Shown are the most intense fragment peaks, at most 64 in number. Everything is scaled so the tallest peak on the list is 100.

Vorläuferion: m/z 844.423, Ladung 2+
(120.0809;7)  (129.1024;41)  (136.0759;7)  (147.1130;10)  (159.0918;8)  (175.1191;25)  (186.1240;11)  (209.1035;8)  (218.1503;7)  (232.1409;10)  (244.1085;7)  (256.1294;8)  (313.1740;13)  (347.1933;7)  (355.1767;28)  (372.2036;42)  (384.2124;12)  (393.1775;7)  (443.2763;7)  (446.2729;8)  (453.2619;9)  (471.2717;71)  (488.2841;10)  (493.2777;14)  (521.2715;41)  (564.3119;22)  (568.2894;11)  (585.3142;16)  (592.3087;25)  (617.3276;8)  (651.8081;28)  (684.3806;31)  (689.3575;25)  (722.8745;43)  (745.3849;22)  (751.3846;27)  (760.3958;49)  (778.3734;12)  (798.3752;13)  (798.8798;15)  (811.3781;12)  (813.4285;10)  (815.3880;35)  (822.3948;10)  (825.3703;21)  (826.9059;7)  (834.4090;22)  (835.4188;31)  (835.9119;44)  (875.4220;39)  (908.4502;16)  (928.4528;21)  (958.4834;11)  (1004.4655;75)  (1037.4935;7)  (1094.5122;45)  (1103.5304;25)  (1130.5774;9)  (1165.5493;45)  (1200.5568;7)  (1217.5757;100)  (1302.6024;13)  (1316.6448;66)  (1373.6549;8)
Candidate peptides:
- WGKVNVEDAGGETLGR (high)
Mods: none
Chemical formula: C72H114N22O25
Theoretical neutral mass: 1686.8325 Da
Neutral mass: 1686.831 Da
Order not shown by the fragments: G10-E12, T13-L14
Assignments:
175.1191: y1
232.1409: y2
446.2729: y4
689.3575: y7
760.3958: y8
875.4220: y9
1004.4655: y10
1103.5304: y11
1217.5757: y12
1316.6448: y13
722.8745: y14^2+
751.3846: y15^2+
244.1085: b2
372.2036: b3
471.2717: b4
585.3142: b5
684.3806: b6
813.4285: b7
928.4528: b8
1200.5568: y12-NH3
355.1767: b3-NH3
453.2619: b4-H2O
568.2894: b5-NH3
443.2763: a4
835.4188: precursor-H2O^2+
835.9119: precursor-NH3^2+
186.1240: GK internal
159.0918: immonium W

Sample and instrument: The sample is from Homo sapiens. Conditions of this sample: clinical group: histologically normal; time: fetal; material: liver; extract: basic reversed-phase peptide fractionation; method: basic reversed-phase fractionation, LTQ Orbitrap Elite; fraction: 13. Ions fragmented via HCD.